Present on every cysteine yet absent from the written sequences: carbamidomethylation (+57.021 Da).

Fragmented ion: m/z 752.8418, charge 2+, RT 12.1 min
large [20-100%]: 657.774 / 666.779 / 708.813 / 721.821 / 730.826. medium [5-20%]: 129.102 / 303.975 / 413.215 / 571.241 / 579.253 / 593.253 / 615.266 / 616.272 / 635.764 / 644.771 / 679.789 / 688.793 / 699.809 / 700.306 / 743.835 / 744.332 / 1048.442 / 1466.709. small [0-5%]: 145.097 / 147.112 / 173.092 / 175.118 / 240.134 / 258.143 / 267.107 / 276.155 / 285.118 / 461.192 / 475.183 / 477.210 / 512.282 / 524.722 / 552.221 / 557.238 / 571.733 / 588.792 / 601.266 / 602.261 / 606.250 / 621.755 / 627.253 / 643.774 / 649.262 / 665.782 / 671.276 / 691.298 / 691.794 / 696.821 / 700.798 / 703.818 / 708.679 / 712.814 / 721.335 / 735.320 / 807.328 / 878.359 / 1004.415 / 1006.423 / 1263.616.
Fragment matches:
ion	m/z
y1	147.112
y2	276.155
y3	413.215
y4	512.282
y6	807.328
y7	878.359
y8	1006.423
y10 2+	616.272
b2	173.092
b11 2+	615.266
b12 2+	679.789
y1-H2O	129.102
y2-H2O	258.143
b11-H2O 2+	606.250
b12-NH3 2+	671.276
a2	145.097
parent-H2O 2+	743.835
parent-NH3 2+	744.332
Best match: TATPQQAQEVHEK with a calcium ion in place of two protons (+37.947 Da); the site is not settled
Confidence: 0.90
Observed mass: 1503.669 Da

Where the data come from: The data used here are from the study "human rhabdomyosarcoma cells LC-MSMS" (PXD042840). The sample under study is from Homo sapiens. Conditions of this sample: strain: RD cell line; EV-A71 strain H; material: cells; medium: DMEM with 2% FBS; treatment: EV-A71 infection + Pien Tze Huang; dose: 20 µg/mL Pien Tze Huang; MOI 0.01; time: 24 h. Protein digestion was performed with trypsin. Peptides were fragmented with HCD and the spectra were recorded on Q Exactive HF.